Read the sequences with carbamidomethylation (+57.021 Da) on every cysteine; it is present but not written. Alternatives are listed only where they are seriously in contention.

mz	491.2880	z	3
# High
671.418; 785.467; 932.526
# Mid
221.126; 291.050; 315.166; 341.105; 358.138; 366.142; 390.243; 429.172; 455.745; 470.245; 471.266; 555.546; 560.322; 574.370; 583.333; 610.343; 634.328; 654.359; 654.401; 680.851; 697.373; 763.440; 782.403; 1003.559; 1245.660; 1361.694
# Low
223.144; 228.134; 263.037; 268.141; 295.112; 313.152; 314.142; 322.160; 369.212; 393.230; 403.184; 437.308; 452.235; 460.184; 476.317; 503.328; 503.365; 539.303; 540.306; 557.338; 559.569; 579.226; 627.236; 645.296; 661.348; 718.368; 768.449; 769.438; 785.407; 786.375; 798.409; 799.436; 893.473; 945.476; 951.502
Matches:
1. VHVILNSVAHVQR, 0.90
Modified residues: none
Calculated monoisotopic mass: 1470.8419 Da
Precursor mass error: +0.2 ppm
Bond coverage: 4 of 12
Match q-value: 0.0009
Taxon: Mus musculus
Order not fixed by the main ion series: V1-L5, N6-S7, H10-R13
Assignments:
455.745  y8++
539.303  y4+
560.322  y10-NH3++
610.343  y5+
763.440  b7+
893.473  y8-NH3+

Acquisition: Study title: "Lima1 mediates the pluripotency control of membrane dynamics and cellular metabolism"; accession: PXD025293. Material from Mus musculus was analysed. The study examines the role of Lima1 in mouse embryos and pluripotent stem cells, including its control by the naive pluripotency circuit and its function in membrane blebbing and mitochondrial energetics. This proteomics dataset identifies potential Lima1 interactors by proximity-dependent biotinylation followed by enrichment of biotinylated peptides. Conditions of this sample: treatment: proximity-dependent biotinylation of Lima1 interactors; extract: anti-biotin antibody enrichment of biotinylated peptides. Cleaved with trypsin. Measured on timsTOF Pro. Peaks come from MaxQuant's processed lists, in which most multiply charged fragments are given as 1+.